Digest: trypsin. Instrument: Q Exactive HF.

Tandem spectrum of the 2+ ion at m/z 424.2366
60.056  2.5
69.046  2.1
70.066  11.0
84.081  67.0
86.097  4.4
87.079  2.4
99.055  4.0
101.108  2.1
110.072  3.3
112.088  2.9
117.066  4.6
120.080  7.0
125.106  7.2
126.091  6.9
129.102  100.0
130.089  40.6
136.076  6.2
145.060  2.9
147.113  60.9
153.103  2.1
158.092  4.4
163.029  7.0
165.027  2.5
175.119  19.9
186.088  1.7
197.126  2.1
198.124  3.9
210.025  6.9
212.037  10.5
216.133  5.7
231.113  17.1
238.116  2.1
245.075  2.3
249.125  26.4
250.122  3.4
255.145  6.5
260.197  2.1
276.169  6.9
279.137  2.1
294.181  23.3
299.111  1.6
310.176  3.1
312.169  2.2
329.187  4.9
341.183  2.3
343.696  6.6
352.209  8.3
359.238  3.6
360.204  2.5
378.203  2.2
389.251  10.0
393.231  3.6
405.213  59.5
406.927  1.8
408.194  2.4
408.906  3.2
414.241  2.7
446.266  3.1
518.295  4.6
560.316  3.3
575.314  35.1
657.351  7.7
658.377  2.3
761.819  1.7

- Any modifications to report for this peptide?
  No reportable modification.

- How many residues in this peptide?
  It has 8 residues.

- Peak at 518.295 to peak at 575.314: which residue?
  gap=57.019; residue=glycine (G); residue mass=57.021

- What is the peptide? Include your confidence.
  #1 GSKGELTR [99%]

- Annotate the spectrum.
  175.12 y1+, 276.17 y2+, 389.25 y3+, 518.30 y4+, 575.31 y5+, 352.21 y6++, 145.06 b2+, 158.09 y1-NH3+, 343.70 y6-NH3++, 255.15 b3-H2O+, 312.17 b4-H2O+, 117.07 a2+, 84.08 immonium K-NH3, 86.10 immonium L/I, 101.11 immonium K, 112.09 immonium R-NH3

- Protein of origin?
  Large ribosomal subunit protein uL6 (rplF, Q97SU7), residues 28 to 35.

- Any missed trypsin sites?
  1 missed: after K3.